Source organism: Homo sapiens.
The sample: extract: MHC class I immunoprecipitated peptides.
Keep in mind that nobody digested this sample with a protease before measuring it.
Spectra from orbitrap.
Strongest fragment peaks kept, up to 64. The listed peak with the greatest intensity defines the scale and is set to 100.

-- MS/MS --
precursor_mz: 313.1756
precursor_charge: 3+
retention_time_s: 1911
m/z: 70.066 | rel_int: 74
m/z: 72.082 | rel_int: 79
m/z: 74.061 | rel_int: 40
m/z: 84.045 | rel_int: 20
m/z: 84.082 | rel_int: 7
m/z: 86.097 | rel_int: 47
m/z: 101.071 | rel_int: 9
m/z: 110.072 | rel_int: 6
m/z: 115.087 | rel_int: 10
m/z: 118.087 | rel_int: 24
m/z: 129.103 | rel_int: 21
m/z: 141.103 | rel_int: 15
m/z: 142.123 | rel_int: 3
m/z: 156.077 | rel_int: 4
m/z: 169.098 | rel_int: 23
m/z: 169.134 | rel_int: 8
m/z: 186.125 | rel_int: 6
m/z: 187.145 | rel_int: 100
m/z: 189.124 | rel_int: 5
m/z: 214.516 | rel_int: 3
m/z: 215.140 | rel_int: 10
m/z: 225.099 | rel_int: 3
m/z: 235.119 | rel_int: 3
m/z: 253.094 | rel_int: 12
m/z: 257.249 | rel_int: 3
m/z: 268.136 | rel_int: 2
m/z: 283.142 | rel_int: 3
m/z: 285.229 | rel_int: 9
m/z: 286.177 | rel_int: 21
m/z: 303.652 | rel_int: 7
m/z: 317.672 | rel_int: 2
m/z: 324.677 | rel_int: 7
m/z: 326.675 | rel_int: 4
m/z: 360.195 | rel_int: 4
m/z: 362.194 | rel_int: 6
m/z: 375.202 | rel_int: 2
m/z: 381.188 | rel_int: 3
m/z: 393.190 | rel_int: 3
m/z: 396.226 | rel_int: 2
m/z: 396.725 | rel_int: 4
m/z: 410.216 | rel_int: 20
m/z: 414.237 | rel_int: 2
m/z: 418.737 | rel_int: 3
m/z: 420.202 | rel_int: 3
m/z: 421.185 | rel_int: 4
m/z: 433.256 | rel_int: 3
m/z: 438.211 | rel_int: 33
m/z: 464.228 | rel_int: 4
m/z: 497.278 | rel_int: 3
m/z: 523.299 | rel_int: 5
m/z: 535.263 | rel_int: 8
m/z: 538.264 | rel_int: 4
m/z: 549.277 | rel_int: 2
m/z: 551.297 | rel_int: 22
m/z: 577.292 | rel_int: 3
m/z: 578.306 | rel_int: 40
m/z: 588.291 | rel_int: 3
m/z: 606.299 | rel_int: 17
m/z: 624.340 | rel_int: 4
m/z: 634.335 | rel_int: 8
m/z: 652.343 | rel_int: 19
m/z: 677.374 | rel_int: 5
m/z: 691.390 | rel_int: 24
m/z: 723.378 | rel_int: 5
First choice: TLGKDHPAV
Reliability: almost certain
Modified residues: none; Elemental formula: C41H68N12O13; Monoisotopic mass: 936.5029 Da; Mass error: +2.2 ppm; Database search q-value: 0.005; Order not shown by the fragments: G3-K4, D5-H6
Identified fragments: P immonium at 70.066 | V immonium at 72.082 | a1 at 74.061 | K-17 immonium at 84.082 | L/I immonium at 86.097 | H immonium at 110.072 | y1 at 118.087 | PA-28 internal at 141.103 | PA internal at 169.098 | GK internal at 186.125 | a2 at 187.145 | y2 at 189.124 | b2 at 215.140 | DH-28 internal at 225.099 | HP internal at 235.119 | DH internal at 253.094 | y3 at 286.177 | b6-18(2+) at 317.672 | y6-18(2+) at 324.677 | b6(2+) at 326.675 | y7(2+) at 362.194 | b7(2+) at 375.202 | KDH internal at 381.188 | LGKD internal at 414.237 | y8(2+) at 418.737 | DHPA internal at 421.185 | GKDH internal at 438.211 | b5-18 at 497.278 | y5 at 538.264 | b6-18 at 634.335 | b6 at 652.343 | y7 at 723.378